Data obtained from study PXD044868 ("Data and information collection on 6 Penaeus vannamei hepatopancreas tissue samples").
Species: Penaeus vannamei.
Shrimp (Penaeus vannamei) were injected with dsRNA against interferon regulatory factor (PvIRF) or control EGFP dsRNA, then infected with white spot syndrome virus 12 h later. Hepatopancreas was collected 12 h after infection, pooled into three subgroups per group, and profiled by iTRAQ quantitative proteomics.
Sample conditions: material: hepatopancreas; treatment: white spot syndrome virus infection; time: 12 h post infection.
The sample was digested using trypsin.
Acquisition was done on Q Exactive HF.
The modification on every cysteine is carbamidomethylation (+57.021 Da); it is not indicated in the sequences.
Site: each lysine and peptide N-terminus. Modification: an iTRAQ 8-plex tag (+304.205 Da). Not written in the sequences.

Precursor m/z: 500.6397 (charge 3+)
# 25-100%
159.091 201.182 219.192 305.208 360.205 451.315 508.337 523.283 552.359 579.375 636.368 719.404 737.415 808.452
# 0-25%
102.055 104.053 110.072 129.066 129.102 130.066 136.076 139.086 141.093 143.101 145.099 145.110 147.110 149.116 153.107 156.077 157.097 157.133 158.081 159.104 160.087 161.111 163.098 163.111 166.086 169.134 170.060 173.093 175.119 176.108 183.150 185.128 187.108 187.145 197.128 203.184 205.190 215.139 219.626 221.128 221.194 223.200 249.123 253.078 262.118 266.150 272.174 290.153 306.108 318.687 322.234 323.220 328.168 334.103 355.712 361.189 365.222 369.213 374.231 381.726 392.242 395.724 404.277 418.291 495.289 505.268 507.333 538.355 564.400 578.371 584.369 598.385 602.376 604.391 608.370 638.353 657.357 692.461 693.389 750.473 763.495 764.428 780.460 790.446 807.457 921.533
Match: SMLTAIAGK, probability 99%
Modifications: only the fixed ones
Chemical formula: C52[13C]14H118N16[15N]2O18S
Monoisotopic mass: 1498.9003 Da
Precursor mass error: -2.0 ppm
Share of listed intensity explained: 39%
Bond coverage: 8 of 8
Protein's organism: Penaeus vannamei
Specificity: one end was not made by the enzyme
Annotation:
y1	451.315
y2	508.337
y3	579.375
y4	692.461
y5	763.495
b1	392.242
b2	523.283
b3	636.368
b4	737.415
b5	808.452
b6	921.533
b2-H2O	505.268
b4-H2O	719.404
b5-H2O	790.446
a2	495.289
a3	608.370
a5	780.460
immonium M	104.053